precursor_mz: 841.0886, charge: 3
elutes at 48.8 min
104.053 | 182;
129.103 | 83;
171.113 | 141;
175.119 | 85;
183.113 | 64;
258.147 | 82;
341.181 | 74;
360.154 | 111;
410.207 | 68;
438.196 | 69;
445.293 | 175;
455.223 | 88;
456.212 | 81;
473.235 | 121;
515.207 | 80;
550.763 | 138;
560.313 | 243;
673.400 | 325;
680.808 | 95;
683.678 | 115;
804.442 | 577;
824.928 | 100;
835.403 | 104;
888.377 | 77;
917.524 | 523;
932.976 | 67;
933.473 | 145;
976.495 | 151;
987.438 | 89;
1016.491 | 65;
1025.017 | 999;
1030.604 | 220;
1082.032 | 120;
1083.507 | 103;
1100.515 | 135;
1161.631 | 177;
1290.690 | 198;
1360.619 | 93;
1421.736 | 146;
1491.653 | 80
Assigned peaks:
immonium M	104.053
b2+	171.113
y1+	175.119
b3+	258.147
b4-H2O+	341.181
internal-GSTN	360.154
y4+	445.293
b5-H2O+	455.223
b5-NH3+	456.212
b5+	473.235
internal-PSSEN	515.207
y5+	560.313
y6+	673.400
y7+	804.442
y14++	824.928
prec-NH3+++	835.403
y8+	917.524
y16++	932.976
y16++ isotope	933.473
y17++	976.495
b10+	987.438
y18-NH3++	1016.491
y18++	1025.017
y9+	1030.604
y19++	1082.032
b11-NH3+	1083.507
b11+	1100.515
y10+	1161.631
y11+	1290.690
b13+	1360.619
y12+	1421.736
b14+	1491.653
Possible sequences:
* IGSTNPSSENLMEMLLMLDAAKR 0.99
Protein's organism: Cellulophaga lytica; Observed mass: 2520.244 Da; Specificity: one end was not made by the enzyme; Order not fixed by the main ion series: I1-G2, S8-E9, A20-K22

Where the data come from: Organisms in this study: Cellulophaga lytica and Pseudosulfitobacter pseudonitzschiae. Recorded for this sample: material: cells from agar colonies; medium: RMAR agar (1.2% agar). Enzyme used for proteolysis: trypsin. Which instrument and fragmentation? Orbitrap Exploris 480 and HCD.